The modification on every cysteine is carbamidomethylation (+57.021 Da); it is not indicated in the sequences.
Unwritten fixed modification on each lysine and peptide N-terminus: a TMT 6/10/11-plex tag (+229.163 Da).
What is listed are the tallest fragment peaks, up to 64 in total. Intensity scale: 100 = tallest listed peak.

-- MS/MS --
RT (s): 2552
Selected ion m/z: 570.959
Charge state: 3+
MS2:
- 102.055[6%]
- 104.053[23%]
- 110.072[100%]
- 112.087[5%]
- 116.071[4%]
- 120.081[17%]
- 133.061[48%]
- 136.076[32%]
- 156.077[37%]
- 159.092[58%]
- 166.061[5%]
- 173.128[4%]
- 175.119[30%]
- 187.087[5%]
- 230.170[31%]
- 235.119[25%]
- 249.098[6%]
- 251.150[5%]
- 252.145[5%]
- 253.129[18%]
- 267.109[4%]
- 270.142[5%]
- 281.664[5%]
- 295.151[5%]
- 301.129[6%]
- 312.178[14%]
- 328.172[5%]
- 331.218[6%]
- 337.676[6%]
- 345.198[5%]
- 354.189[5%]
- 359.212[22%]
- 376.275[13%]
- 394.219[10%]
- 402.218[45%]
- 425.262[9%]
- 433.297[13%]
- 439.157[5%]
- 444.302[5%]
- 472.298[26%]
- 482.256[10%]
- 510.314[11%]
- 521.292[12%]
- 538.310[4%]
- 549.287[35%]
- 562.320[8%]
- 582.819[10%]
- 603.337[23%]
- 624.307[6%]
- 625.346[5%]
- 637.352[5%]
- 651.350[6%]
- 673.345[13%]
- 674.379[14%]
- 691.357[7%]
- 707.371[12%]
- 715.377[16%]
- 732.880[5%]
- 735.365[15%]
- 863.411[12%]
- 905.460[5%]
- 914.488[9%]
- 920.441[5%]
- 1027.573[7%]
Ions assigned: 102.06 [immonium E], 110.07 [immonium H], 112.09 [immonium R-NH3], 120.08 [immonium F], 159.09 [immonium W], 175.12 [y1], 230.17 [whole tag], 249.10 [int. EH-H2O], 251.15 [int. HI], 267.11 [int. EH], 281.66 [y4^2+], 295.15 [y2-NH3], 312.18 [y2], 402.22 [b2], 425.26 [y3], 439.16 [int. GN[Deamidated]EH], 521.29 [a3], 549.29 [b3], 562.32 [y4], 691.36 [y5], 707.37 [a4], 735.37 [b4], 863.41 [y7]
Suggested sequence: GDFWLGN[Deamidated]EHIHR, 0.98
Modified residues: deamidation on N7
Monoisotopic mass: 1709.8477 Da
Cleavages seen: 9 of 11
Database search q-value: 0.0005
Protein match: Angiopoietin-related protein 7 (ANGPTL7, O43827)
Protein's organism: Homo sapiens
Measured neutral mass: 1709.855 Da

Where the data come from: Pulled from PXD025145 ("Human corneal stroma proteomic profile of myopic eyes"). The biological source of the sample is Homo sapiens. Cross-sectional case-control study comparing the corneal stroma proteome of eyes with low versus high myopia, using lenticules removed during small incision lenticule extraction surgery. Nine eyes per group were pooled into three mixtures per group, labelled with TMT and analysed together in one multiplex split into fractions; key proteins were validated by PRM. Conditions of this sample: run type: fraction series; material: corneal stroma tissue (surgical lenticule); clinical group: myopia; tmt channels: low myopia (3 pools) and high myopia (3 pools); fraction: fraction 5. The digesting enzyme was trypsin. The fragmentation method was HCD, and the measurements were made on Q Exactive.